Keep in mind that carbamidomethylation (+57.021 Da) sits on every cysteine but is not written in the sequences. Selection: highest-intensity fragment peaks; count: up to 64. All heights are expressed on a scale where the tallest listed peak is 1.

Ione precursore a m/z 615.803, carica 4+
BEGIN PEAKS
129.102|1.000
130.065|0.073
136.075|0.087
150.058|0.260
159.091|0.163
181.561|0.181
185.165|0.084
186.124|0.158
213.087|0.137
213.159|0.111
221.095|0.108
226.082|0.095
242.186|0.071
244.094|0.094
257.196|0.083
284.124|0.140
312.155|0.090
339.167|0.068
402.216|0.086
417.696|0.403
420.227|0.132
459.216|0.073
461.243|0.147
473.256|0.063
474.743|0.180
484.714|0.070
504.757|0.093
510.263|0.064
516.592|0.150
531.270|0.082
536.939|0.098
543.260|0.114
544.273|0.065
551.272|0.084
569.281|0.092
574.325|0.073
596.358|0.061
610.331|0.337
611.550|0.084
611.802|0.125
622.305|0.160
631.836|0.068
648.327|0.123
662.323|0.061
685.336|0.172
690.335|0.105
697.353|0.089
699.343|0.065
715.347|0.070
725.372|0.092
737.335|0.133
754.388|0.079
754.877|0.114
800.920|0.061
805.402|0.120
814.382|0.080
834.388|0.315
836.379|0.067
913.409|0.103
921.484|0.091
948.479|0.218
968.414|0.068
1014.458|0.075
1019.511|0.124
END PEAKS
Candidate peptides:
#1 QDIKKPAEDEWGKTPDAMKAAM 0.90
Elemental formula: C106H170N28O35S2
Monoisotopic mass: 2459.1825 Da
Matched intensity: 40%
Backbone bonds with an ion: 9 of 21
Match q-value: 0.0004
Source protein: Ferritin light chain (FTL, P02792)
Location: 80-101
Organism: Homo sapiens
Identified fragments:
ion	m/z
y1	150.058
y2	221.095
y4	420.227
y5	551.272
y6	622.305
y7	737.335
y8	834.388
y8^2+	417.696
b2	244.094
b12^2+	699.343
y4-H2O	402.216
y9-H2O^2+	459.216
b2-H2O	226.082
b3-H2O	339.167
b9-NH3^2+	504.757
b10-NH3^2+	569.281
b11-NH3^2+	662.323
b12-H2O^2+	690.335
b13-H2O^2+	754.388
b13-NH3^2+	754.877
b14-NH3^2+	805.402
precursor-NH3^4+	611.550
int PDA	284.124
int PDAMK	543.260
imm. W	159.091
precursor-NH3^4+ M+1	611.802

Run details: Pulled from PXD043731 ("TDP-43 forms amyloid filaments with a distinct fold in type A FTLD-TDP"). Species of origin: Homo sapiens. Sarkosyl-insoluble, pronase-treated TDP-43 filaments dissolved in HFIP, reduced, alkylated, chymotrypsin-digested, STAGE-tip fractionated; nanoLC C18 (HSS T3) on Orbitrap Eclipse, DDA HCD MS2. Digested with chymotrypsin. These are HCD spectra acquired on Orbitrap Eclipse.